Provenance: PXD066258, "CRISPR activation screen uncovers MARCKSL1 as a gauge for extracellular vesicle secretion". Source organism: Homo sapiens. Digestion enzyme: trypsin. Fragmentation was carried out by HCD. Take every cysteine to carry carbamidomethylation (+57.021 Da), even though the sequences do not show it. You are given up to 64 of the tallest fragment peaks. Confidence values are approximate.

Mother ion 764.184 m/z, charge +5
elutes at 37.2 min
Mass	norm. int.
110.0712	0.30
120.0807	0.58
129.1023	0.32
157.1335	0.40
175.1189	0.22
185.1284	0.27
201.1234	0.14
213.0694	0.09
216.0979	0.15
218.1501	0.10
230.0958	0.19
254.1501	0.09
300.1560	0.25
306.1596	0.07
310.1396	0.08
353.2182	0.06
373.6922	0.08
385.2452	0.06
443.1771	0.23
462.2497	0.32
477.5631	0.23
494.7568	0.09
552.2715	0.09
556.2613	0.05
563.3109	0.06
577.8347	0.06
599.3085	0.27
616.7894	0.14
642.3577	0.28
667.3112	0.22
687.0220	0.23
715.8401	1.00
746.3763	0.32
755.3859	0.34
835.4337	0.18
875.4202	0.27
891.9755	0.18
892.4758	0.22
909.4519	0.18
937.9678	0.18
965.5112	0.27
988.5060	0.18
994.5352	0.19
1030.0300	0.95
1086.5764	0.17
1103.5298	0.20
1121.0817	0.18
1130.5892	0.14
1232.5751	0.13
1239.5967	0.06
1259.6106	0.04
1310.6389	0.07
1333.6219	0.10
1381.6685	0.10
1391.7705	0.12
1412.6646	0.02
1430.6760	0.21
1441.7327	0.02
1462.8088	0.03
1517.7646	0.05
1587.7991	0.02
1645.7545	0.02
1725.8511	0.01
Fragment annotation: 175.1189 = y1; 306.1596 = y2; 462.2497 = y4; 599.3085 = y5; 746.3763 = y6; 373.6922 = y6(2+); 875.4202 = y7; 988.5060 = y8; 494.7568 = y8(2+); 1103.5298 = y9; 552.2715 = y9(2+); 1232.5751 = y10; 616.7894 = y10(2+); 1333.6219 = y11; 667.3112 = y11(2+); 1430.6760 = y12; 715.8401 = y12(2+); 477.5631 = y12(3+); 1645.7545 = y14; 185.1284 = b2; 300.1560 = b3; 835.4337 = b14(2+); 891.9755 = b15(2+); 965.5112 = b16(2+); 1030.0300 = b17(2+); 687.0220 = b17(3+); 1086.5764 = b18(2+); 1412.6646 = y12-H2O; 1121.0817 = b19-H2O(2+); 157.1335 = a2; 201.1234 = internal IS; 216.0979 = internal SQ; 443.1771 = internal PTED; 556.2613 = internal PTEDL; 110.0712 = imm H; 120.0807 = imm F; 892.4758 = b15(2+) M+1
Likeliest peptide: LADIIHHWNANRLDLFEISQPTEDLEFHGVMR
Assignment confidence: 99%
Could also be: none found
Elemental formula: C171H258N48O50S
Bonds covered: 18 of 31
Measured neutral mass: 3815.884 Da